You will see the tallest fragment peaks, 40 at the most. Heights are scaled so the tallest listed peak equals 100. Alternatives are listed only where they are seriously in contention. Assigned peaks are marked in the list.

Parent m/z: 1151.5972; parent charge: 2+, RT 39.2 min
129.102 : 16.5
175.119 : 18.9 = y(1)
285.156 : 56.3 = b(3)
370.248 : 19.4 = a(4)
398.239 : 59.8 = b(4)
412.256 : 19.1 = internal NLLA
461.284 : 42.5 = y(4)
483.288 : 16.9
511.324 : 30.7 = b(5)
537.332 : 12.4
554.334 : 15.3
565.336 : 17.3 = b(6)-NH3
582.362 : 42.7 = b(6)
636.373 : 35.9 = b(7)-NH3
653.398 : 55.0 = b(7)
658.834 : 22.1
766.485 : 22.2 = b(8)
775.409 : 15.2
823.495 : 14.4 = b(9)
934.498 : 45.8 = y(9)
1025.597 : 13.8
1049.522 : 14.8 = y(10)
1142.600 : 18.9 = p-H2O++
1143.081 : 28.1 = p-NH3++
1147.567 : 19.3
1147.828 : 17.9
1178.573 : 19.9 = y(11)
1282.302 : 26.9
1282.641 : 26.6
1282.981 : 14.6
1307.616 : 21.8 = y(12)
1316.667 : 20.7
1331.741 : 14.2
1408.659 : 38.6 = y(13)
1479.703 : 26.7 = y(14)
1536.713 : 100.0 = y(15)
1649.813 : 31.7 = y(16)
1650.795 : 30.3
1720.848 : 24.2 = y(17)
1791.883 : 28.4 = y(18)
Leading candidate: AVNLLAALGATEEDGSLTDTGKR
Assignment confidence: secure
Could also be: nothing close
Precursor mass error: -0.6 ppm; Matched intensity: 75%; Bonds covered: 14 of 22; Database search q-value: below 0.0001; Protein match: Helicase ATP-dependent domain protein (Amuc_1633, B2UM09); Neutral mass: 2301.180 Da; Order taken from the database: A1-N3, G15-D19, T20-K22

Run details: In terms of species, the sample is from Akkermansia muciniphila ATCC BAA-835. Cleaved with trypsin. Tandem mass spectra were obtained on Orbitrap Exploris 480 by means of HCD fragmentation.